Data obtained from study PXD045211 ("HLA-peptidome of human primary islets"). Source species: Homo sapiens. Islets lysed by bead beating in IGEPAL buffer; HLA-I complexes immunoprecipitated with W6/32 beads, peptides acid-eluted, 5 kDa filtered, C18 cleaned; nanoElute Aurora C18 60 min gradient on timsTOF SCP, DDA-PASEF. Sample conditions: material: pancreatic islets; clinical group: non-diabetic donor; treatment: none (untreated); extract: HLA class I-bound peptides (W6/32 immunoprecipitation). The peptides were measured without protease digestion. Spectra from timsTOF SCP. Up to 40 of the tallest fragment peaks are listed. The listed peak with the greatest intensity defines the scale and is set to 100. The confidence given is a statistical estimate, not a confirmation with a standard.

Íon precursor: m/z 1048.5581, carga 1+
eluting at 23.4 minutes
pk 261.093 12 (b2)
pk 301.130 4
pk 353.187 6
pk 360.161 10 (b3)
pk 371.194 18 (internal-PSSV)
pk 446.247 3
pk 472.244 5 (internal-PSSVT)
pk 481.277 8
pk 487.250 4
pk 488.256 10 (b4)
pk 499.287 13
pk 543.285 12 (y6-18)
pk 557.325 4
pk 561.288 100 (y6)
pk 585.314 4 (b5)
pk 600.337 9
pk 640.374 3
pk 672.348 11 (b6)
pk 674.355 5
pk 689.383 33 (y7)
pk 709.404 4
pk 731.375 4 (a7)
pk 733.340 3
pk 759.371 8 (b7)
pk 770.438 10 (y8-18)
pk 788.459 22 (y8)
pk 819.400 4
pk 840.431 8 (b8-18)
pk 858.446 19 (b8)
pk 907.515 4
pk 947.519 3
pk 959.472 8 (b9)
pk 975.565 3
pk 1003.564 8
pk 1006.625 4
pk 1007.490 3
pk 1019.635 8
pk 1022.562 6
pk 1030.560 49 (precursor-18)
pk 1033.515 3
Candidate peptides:
  MEVKPSSVTA - fairly confident, 90%
Mods: none
Chemical formula: C44H77N11O16S
Mass error: +22.7 ppm
Backbone bonds with an ion: 8 of 9
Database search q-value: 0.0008
Source protein: Protein BTG3 (BTG3, Q14201)
Organism: Homo sapiens
Precursor neutral mass: 1047.551 Da